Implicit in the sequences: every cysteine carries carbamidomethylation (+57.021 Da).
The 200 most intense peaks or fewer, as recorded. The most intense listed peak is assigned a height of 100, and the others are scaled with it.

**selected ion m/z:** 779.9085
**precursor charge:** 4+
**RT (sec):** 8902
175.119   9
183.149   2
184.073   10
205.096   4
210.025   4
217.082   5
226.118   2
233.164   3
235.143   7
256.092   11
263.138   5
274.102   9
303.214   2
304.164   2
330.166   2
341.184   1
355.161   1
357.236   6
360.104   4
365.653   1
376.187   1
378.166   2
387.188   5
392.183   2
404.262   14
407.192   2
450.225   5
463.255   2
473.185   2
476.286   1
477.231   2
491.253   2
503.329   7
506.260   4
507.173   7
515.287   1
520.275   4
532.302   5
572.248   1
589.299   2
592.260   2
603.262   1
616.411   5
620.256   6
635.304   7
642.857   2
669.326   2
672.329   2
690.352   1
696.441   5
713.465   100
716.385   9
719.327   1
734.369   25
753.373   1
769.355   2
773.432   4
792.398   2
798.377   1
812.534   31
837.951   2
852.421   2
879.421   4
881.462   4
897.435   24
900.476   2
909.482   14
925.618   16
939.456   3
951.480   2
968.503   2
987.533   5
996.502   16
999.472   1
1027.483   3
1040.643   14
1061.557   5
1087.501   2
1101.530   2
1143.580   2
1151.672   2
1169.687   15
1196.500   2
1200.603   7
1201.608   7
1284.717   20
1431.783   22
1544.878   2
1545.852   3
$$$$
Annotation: y(1) (175.119) | FG internal (205.096) | SE internal (217.082) | b(2)-H2O (226.118) | VY-CO internal (235.143) | GSE-H2O internal (256.092) | VY internal (263.138) | GSE internal (274.102) | y(2) (303.214) | VFG internal (304.164) | SEI internal (330.166) | y(6)^2 (357.236) | DED internal (360.104) | IFD internal (376.187) | DVY internal (378.166) | GSEI internal (387.188) | YLD internal (392.183) | y(3) (404.262) | b(3) (407.192) | DEDI internal (473.185) | DVYV internal (477.231) | y(4) (503.329) | FDED internal (507.173) | b(4) (520.275) | y(5) (616.411) | b(5) (635.304) | y(11)^2 (642.857) | y(6)-NH3 (696.441) | y(6) (713.465) | b(6) (734.369) | y(7) (812.534) | b(7)-H2O (879.421) | b(7) (897.435) | y(16)-H2O^2 (900.476) | y(16)^2 (909.482) | y(8) (925.618) | a(8) (968.503) | y(18)^2 (987.533) | b(8) (996.502) | y(9) (1040.643) | b(19)-H2O^2 (1087.501) | b(9) (1143.580) | y(10)-H2O (1151.672) | y(10) (1169.687) | b(10) (1200.603) | b(10) isotope (1201.608) | y(11) (1284.717) | y(12) (1431.783) | y(13) (1544.878)
Best match: DKYLDVYVFGVGSEIFDEDIVPLVTKR - 0.99
PTMs: none
Molecular formula: C145H222N32O44
Precursor mass error: -2.2 ppm
Explained intensity: 81%
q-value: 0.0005
Order not shown by the fragments: D1-Y3, G12-E14

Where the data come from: This sample is of Salmo salar origin. Sample details: material: blood plasma. The peptides result from digestion with trypsin. Data acquired on Q Exactive.